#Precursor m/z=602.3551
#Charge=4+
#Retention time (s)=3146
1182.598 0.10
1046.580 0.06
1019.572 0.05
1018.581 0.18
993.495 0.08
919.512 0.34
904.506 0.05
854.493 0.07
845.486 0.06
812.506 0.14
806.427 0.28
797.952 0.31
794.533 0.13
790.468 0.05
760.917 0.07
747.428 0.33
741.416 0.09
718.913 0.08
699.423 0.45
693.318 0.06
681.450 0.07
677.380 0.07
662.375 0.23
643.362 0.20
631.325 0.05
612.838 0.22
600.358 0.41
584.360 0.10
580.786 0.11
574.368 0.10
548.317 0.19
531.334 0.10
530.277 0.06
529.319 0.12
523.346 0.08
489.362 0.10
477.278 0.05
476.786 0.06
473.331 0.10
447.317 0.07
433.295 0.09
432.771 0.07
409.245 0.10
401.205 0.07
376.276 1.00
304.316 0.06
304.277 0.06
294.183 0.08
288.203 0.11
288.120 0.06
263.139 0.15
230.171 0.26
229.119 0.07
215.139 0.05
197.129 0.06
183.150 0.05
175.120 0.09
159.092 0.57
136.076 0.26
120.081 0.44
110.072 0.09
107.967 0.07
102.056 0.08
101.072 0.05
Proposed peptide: [+229.1629]-AVEAVLTGLVEAAPRPEVLSR - 0.99
PTMs: a TMT 6/10/11-plex tag on the N-terminus
Formula: C104[13C]4H185N28[15N]O32
Theoretical neutral mass: 2405.3845 Da
Backbone bonds with an ion: 11 of 20
From protein: Telomere length regulation protein TEL2 homolog (Telo2, D3ZQ30)
Location: 269-289
Taxon: Rattus norvegicus
Neutral mass: 2405.391 Da
Stretches of unproven order: A1-E3, P14-S20
Annotation: 699.423 -> b5, 600.358 -> b4, 747.428 -> y14 2+, 797.952 -> y15 2+, 230.171 -> intact tag, 662.375 -> y12 2+, 612.838 -> y11 2+, 548.317 -> y10 2+, 812.506 -> b6, 529.319 -> b3, 175.120 -> y1, 102.056 -> immonium E, 718.913 -> y13 2+, 854.493 -> y16 2+, 845.486 -> b15-NH3 2+, 477.278 -> y8 2+

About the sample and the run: Species sampled: Rattus norvegicus. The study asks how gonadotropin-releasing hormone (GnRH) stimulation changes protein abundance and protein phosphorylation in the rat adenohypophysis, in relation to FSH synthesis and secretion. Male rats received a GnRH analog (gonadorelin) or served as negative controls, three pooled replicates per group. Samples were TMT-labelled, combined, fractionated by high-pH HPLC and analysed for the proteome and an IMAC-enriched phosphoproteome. Experimental condition: material: adenohypophysis; multiplexed conditions: negative control and GnRH (gonadorelin) treated. Proteins were cut into peptides with trypsin. Fragmentation by HCD; spectra measured on Q Exactive HF.